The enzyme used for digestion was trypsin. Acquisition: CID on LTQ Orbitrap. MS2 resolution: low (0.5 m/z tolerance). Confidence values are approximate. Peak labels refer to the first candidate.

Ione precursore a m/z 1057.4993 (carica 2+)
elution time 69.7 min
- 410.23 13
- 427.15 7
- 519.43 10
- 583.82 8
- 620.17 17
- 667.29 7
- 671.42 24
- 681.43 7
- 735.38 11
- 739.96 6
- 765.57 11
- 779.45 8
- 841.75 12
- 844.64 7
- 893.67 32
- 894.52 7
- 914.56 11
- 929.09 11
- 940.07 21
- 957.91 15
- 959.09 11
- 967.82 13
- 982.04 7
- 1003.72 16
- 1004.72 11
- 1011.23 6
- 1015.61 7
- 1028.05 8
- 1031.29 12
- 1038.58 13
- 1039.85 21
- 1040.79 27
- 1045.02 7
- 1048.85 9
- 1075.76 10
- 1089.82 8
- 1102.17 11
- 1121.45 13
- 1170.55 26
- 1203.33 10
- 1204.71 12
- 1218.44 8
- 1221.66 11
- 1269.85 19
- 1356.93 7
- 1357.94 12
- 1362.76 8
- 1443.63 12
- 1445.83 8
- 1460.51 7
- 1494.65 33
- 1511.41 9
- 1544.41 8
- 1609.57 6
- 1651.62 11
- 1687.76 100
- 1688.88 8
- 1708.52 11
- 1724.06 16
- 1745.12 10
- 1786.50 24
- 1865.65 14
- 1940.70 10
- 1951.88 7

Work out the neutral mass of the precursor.
Mass (neutral) 2112.984 Da, computed as (m/z − 1.00728) × 2.

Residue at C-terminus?
That is arginine (R).

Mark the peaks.
519.43 = y5, 620.17 = y6, 735.38 = y7, 1170.55 = y11, 1443.63 = y14, 1687.76 = y16, 844.64 = y16++, 957.91 = y18++, 427.15 = b5, 671.42 = b7, 1221.66 = b12, 1494.65 = b15, 410.23 = b5-NH3, 1204.71 = b12-NH3, 1362.76 = b14-NH3, 893.67 = y9 or y17++, 1688.88 = y16 13C

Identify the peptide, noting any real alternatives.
{"AGAQVPFSSVNYGTDTSAEGR": "secure, 99%"}

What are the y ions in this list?
y5, y6, y7, y11, y14, y16 and y18.

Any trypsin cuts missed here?
Zero.

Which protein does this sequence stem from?
Anaerobic ribonucleoside triphosphate reductase (CPZ25_018590, A0A4V1GMG8), residues 343 to 363.